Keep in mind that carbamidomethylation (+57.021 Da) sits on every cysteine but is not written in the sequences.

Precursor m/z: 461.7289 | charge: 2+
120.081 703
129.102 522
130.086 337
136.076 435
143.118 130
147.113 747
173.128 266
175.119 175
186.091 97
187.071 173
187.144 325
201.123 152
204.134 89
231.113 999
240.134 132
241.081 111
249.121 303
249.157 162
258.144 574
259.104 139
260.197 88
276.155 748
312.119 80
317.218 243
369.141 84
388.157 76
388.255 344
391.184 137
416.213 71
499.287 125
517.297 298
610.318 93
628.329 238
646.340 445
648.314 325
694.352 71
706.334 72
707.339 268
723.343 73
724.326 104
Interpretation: EFEEAGIK
ID confidence: near certain, 99%
Modified residues: none
Mass error: -1.2 ppm
Cleavages seen: 6 of 7
Residues the ladder does not order: E1-F2
Annotation: 120.08 [F immonium], 129.10 [y1-H2O], 130.09 [y1-NH3], 147.11 [y1], 249.12 [a2], 260.20 [y2], 317.22 [y3], 388.26 [y4], 499.29 [y5-H2O], 517.30 [y5], 628.33 [y6-H2O], 646.34 [y6]

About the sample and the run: Experimental condition: organism: Metallosphaera javensis; material: whole cells; treatment: none (host monoculture). Proteolysis was carried out with trypsin. Spectra were recorded on Orbitrap Exploris 480 using HCD fragmentation.